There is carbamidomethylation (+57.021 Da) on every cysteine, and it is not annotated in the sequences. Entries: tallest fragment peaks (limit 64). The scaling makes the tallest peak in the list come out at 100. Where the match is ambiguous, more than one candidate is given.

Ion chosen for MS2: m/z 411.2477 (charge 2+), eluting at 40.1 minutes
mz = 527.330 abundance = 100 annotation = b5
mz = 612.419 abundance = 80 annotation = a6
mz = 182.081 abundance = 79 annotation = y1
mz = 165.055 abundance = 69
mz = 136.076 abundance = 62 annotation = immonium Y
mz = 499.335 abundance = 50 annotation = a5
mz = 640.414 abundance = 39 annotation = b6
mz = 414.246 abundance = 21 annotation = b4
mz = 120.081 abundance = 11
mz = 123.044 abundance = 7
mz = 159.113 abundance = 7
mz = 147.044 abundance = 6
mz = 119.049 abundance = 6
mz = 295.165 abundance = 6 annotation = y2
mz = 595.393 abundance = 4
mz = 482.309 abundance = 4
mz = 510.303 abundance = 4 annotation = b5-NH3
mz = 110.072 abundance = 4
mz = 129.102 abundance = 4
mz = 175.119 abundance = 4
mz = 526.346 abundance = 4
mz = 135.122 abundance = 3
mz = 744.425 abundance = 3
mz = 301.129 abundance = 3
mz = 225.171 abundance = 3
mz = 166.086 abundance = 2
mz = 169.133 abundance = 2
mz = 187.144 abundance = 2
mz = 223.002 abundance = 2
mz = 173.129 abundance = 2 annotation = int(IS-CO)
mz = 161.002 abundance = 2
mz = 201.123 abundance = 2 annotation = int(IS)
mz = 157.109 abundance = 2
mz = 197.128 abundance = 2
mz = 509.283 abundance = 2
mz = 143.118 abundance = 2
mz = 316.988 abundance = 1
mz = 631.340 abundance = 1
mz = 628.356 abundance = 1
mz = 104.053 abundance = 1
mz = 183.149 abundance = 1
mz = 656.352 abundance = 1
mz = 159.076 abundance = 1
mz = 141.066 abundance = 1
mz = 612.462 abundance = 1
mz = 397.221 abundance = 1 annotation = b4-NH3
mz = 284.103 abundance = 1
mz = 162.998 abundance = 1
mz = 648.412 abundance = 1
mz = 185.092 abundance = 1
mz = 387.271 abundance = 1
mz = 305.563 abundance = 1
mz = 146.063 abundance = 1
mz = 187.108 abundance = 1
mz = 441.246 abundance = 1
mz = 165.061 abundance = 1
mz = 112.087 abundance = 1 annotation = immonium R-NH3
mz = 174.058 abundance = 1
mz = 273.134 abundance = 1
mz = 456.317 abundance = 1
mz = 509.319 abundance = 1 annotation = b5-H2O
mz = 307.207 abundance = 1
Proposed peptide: RISGLIY [0.75] / none of these [0.25]
Neutral mass: 820.481 Da

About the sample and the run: Organism of origin: Mus musculus. Recorded for this sample: treatment: pulsed SILAC heavy lysine diet. Digestion of the proteins employed trypsin. The peptide ions were fragmented by HCD.